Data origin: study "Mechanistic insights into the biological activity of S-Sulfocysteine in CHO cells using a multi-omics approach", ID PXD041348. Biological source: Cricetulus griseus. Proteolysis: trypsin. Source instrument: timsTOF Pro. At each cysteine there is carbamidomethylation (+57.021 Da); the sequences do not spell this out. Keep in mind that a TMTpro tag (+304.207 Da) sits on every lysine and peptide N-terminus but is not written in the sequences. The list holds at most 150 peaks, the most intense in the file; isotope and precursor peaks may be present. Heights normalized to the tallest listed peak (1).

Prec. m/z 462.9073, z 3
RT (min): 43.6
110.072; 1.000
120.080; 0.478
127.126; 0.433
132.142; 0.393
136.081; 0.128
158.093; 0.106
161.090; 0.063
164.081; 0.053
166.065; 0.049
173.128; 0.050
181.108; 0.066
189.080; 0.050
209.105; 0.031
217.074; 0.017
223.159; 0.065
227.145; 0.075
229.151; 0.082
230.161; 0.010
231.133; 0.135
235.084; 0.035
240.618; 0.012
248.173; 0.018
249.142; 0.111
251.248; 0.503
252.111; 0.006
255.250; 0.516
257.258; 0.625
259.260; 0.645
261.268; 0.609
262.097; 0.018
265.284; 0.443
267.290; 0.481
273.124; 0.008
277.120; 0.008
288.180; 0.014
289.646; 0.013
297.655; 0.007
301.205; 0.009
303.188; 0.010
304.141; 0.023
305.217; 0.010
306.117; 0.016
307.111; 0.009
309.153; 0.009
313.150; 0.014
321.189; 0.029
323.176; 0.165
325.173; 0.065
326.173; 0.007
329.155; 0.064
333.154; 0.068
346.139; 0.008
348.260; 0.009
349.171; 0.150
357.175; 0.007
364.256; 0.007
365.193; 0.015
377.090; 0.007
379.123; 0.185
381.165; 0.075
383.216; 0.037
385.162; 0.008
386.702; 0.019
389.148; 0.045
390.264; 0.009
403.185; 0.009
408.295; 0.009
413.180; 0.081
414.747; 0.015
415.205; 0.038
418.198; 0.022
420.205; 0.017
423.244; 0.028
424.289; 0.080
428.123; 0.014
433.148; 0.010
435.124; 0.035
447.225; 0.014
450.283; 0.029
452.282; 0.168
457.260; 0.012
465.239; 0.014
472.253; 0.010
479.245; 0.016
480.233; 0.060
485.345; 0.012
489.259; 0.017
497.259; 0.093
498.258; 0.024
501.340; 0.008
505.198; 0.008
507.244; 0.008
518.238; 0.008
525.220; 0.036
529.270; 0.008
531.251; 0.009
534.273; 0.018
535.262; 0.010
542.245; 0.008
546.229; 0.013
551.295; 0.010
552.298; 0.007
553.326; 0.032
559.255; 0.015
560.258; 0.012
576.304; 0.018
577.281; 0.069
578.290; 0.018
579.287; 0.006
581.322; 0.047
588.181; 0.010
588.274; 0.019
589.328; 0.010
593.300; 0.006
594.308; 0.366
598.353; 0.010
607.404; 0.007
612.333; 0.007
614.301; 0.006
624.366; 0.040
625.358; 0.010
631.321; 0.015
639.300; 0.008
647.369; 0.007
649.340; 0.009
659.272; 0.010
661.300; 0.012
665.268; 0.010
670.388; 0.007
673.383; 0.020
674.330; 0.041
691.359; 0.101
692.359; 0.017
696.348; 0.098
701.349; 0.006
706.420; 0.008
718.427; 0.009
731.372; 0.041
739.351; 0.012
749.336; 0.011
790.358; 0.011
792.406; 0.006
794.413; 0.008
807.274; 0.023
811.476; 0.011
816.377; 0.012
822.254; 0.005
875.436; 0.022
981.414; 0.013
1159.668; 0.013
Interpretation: FEDPPNHAR
Estimated confidence: 99%
Mods: only the fixed ones; Elemental formula: C55[13C]7H92N16[15N]2O18; Monoisotopic mass: 1385.7013 Da; Share of listed intensity explained: 35%; Neutral mass: 1385.700 Da
Peaks accounted for: 110.072 -> imm. H, 120.080 -> imm. F, 127.126 -> tag reporter, 132.142 -> tag reporter, 158.093 -> y1-NH3, 240.618 -> y4-NH3++, 297.655 -> y5++, 309.153 -> internal-PPN, 383.216 -> y3, 424.289 -> a1, 452.282 -> b1, 479.245 -> y4-H2O, 480.233 -> y4-NH3, 497.259 -> y4, 498.258 -> y4 13C, 553.326 -> a2, 577.281 -> y5-NH3, 578.290 -> y5-NH3 13C, 581.322 -> b2, 594.308 -> y5, 674.330 -> y6-NH3, 691.359 -> y6, 692.359 -> y6 13C, 696.348 -> b3